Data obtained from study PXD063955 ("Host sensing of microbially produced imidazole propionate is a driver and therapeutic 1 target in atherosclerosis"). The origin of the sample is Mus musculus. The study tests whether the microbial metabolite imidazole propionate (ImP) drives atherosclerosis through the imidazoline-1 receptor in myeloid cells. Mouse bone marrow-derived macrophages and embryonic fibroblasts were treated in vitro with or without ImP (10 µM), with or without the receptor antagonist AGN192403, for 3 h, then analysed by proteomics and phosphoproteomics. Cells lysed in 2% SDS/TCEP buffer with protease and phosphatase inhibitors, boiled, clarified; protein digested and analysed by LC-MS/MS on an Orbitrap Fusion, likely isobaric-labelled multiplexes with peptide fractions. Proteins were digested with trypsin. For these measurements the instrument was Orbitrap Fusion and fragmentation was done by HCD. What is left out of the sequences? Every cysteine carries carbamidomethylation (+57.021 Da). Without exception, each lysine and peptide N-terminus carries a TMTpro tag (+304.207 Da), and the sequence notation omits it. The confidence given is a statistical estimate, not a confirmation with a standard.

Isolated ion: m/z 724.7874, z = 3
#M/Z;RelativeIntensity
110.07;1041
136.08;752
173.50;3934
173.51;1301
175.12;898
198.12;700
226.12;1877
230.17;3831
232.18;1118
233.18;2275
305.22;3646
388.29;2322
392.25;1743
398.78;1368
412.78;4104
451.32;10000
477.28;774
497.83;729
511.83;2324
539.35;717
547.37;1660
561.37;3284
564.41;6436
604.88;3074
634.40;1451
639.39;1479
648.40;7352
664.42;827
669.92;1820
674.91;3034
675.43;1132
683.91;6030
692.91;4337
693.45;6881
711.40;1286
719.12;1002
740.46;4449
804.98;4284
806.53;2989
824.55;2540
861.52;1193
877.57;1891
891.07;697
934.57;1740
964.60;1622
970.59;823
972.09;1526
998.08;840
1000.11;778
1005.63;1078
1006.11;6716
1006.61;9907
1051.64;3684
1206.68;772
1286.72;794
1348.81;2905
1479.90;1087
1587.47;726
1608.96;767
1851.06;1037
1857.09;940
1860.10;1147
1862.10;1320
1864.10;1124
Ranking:
#1 SSINDKIIELK (confidence 98%)
Calculated monoisotopic mass: 2171.3347 Da
Precursor mass error: +2.6 ppm
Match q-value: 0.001
Order not shown by the fragments: S2-I7
Fragment annotation: 305.22 [whole tag], 392.25 [b1], 451.32 [y1], 564.41 [y2], 674.91 [b7-H2O++], 683.91 [b7++], 693.45 [y3], 719.12 [p-NH3+++], 740.46 [b8++], 804.98 [b9++], 806.53 [y4], 861.52 [b10++], 891.07 [y10++], 1348.81 [b7-H2O], 1479.90 [b8], 1608.96 [b9]